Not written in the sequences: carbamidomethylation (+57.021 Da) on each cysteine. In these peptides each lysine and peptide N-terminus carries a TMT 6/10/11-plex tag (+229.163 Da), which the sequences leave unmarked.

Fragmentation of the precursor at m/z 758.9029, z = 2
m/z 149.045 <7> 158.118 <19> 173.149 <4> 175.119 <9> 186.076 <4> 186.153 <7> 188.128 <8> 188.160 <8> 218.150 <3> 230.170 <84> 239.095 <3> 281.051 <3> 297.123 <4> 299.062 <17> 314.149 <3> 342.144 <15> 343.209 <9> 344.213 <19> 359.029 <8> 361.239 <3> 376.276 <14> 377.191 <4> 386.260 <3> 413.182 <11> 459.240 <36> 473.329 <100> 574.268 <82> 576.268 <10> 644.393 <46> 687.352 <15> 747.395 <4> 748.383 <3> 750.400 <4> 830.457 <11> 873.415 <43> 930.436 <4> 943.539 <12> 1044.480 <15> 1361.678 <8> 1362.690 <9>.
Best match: NDDIADGNPK
Confidence: secure, 99%
Could also be: none found
Calculated monoisotopic mass: 1515.7935 Da
Precursor mass error: -1.5 ppm
Bond coverage: 8 of 9
Residues whose order the peaks leave open: A5-D6
Fragment matches: 473.329 (y2) | 230.170 (cleaved tag) | 574.268 (b3) | 644.393 (y4) | 873.415 (b6) | 459.240 (b2) | 344.213 (b1) | 1044.480 (b8) | 687.352 (b4) | 376.276 (y1) | 943.539 (y7) | 830.457 (y6) | 930.436 (b7)

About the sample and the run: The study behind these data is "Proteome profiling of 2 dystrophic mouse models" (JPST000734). The sample was taken from Mus musculus. Digestion protease: trypsin. How were the spectra acquired? On Q Exactive, using HCD.